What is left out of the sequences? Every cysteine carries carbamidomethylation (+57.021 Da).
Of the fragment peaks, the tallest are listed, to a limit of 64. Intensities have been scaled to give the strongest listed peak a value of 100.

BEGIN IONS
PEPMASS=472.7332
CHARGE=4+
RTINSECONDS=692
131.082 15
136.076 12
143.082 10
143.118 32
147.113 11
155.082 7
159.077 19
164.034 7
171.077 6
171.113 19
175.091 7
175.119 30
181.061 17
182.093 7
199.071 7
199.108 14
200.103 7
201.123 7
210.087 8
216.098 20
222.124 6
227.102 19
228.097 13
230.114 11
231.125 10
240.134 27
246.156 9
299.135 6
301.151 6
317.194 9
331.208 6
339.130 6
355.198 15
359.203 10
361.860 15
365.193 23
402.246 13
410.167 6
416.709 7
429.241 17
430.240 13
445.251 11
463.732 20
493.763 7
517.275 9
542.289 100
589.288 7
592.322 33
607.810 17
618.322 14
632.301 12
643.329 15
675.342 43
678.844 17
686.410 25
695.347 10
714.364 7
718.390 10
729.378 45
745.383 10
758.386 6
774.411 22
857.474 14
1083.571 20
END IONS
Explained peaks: y1 +R = 175.119; y2 +A = 246.156; y3 +A = 317.194; y4 +Q = 445.251; y5 +F = 592.322; y6 +H = 729.378; y6++ = 365.193; y7 +K = 857.474; y7++ = 429.241; y8++ +E = 493.763; y9 +P = 1083.571; y9++ = 542.289; y9+++ = 361.860; y10++ +M = 607.810; y11++ +A = 643.329; y12++ +A = 678.844; y13++ +A = 714.364; b2 +SQ = 216.098; b2-NH3 = 199.071; GT-CO internal = 131.082; AA internal = 143.082; GT internal = 159.077; PE-CO internal = 199.108; QA internal = 200.103; PE internal = 227.102; SAA internal = 230.114; SAAA internal = 301.151; PEK internal = 355.198
First choice: SQGTSAAAMPEKHFQAAR (confidence 99%)
Molecular formula: C79H126N26O26S
Intensity explained: 54%
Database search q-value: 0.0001
From protein: succinate dehydrogenase (sdhA, Q1D6J1)
Protein's organism: Myxococcus xanthus
Stretches of unproven order: S1-Q2, G3-S5
Another precursor seems to contribute: GIVGSTPSAR, charge 2, m/z 472.76; its peaks: b2 = 171.113; y4 = 430.240; y6 = 618.322; y7 = 675.342; y8 = 774.411

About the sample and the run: Material from Myxococcus xanthus DK 1622 was analysed. Sample details: strain: DK1622 derivative. The sample was digested using trypsin. The mass spectrometer was Q Exactive.